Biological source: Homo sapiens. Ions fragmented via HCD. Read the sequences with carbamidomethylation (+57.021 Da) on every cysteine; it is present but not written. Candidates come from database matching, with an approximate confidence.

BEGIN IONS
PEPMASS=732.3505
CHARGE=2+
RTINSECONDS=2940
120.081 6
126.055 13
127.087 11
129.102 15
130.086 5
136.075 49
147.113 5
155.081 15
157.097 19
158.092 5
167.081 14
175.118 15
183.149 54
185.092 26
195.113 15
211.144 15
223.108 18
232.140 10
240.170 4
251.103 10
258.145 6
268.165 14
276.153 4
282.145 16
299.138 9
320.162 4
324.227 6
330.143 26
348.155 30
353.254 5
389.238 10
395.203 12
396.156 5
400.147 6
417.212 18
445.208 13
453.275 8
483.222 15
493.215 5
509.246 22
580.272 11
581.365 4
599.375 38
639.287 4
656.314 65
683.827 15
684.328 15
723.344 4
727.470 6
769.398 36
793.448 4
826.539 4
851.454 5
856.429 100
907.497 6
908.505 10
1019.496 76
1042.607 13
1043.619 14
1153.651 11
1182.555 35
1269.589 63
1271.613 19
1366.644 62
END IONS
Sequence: PPSYYSIFNYGR
Confidence: 99%
Monoisotopic mass: 1462.6881 Da
Mass error: -1.1 ppm
Bonds covered: 11 of 11
Protein match: Transmembrane protein 171 (TMEM171, Q8WVE6)
Position in protein: 251-262
Measured neutral mass: 1462.686 Da
Fragment matches:
  175.118 y1
  232.140 y2
  395.203 y3
  509.246 y4
  656.314 y5
  769.398 y6
  856.429 y7
  1019.496 y8
  1182.555 y9
  1269.589 y10
  1366.644 y11
  683.827 y11++
  195.113 b2
  282.145 b3
  445.208 b4
  158.092 y1-NH3
  639.287 y5-NH3
  417.212 a4
  723.344 prec-H2O++
  157.097 internal PS-CO
  167.081 internal PS-H2O
  185.092 internal PS
  223.108 internal SY-CO
  251.103 internal SY
  330.143 internal PSY-H2O
  348.155 internal PSY
  120.081 immonium F
  136.075 immonium Y
  684.328 y11++ M+1